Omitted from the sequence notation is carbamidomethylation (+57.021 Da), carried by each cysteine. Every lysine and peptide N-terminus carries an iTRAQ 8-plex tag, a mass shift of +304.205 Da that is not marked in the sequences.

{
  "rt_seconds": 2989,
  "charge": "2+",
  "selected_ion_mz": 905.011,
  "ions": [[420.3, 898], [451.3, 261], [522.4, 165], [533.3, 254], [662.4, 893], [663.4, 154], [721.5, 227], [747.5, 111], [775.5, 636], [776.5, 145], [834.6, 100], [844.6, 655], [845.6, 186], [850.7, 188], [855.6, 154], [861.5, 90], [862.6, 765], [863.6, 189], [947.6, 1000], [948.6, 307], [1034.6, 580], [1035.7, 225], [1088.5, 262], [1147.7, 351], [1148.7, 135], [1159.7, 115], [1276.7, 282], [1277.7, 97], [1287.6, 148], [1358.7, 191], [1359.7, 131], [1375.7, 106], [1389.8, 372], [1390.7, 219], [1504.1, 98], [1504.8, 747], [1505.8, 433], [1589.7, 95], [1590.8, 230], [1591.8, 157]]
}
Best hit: DIELSPEAQAK
Reliability: very strong, 99%
Other contenders: none found
Modifications: only the fixed ones | Molecular formula: C65[13C]14H133N19[15N]2O26 | Calculated monoisotopic mass: 1808.0141 Da | Matched intensity: 83% | Bonds covered: 10 of 10 | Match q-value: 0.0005 | Source protein: Monofunctional C1-tetrahydrofolate synthase, mitochondrial (Mthfd1l, B2GUZ3) | Residues: 880-890 | Neutral mass: 1808.007 Da | Order taken from the database: none
What each peak is:
451.3 → y1
522.4 → y2
721.5 → y4
850.7 → y5
947.6 → y6
1034.6 → y7
1147.7 → y8
1276.7 → y9
1389.8 → y10
420.3 → b1
533.3 → b2
662.4 → b3
775.5 → b4
862.6 → b5
1088.5 → b7
1159.7 → b8
1287.6 → b9
1358.7 → b10
844.6 → b5-H2O
747.5 → a4
834.6 → a5
663.4 → b3 M+1
776.5 → b4 M+1
845.6 → b5-H2O M+1
863.6 → b5 M+1
948.6 → y6 M+1
1035.7 → y7 M+1
1148.7 → y8 M+1
1277.7 → y9 M+1
1359.7 → b10 M+1
1390.7 → y10 M+1

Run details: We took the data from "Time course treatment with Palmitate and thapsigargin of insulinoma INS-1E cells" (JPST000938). The sample was sourced from Rattus rattus. The sample: material: INS-1E insulinoma cells; strain: INS-1E. The proteins had been digested by trypsin. Fragmentation was carried out by CID, with LTQ Orbitrap Velos as the instrument. Fragment m/z values are accurate only to about 0.5.